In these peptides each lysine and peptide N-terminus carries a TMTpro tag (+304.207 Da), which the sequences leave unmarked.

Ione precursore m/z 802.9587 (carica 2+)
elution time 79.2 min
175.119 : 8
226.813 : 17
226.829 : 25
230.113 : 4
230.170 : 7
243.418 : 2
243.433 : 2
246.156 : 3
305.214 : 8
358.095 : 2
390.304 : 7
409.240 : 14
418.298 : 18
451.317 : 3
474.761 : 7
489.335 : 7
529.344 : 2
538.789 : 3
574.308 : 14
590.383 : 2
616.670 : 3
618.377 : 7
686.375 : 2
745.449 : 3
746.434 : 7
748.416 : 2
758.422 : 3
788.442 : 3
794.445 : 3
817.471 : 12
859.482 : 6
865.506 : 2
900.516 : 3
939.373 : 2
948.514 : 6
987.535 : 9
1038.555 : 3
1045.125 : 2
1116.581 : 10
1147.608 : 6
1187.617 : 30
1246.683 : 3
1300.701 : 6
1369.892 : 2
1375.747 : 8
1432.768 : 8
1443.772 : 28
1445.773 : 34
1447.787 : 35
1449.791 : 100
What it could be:
  LAEQAMQAVIAR [99%]
Modified residues: only the fixed ones
Chemical formula: C63[13C]7H122N18[15N]2O20S
Calculated monoisotopic mass: 1603.9041 Da
Error: -0.8 ppm
Intensity explained: 31%
Bond coverage: 11 of 11
Residues whose order the peaks leave open: none
Identified fragments:
y(1): 175.119
y(2): 246.156
tag ion: 305.214
a(1): 390.304
b(1): 418.298
b(2): 489.335
y(5): 529.344
a(3): 590.383
b(3): 618.377
b(4): 746.434
y(7): 788.442
precursor-NH3++: 794.445
b(5): 817.471
y(8): 859.482
b(6): 948.514
y(9): 987.535
y(10): 1116.581
b(8): 1147.608
y(11): 1187.617
b(9): 1246.683

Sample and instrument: Proteolysis was carried out with trypsin. Note that the instrument was Orbitrap Fusion Lumos.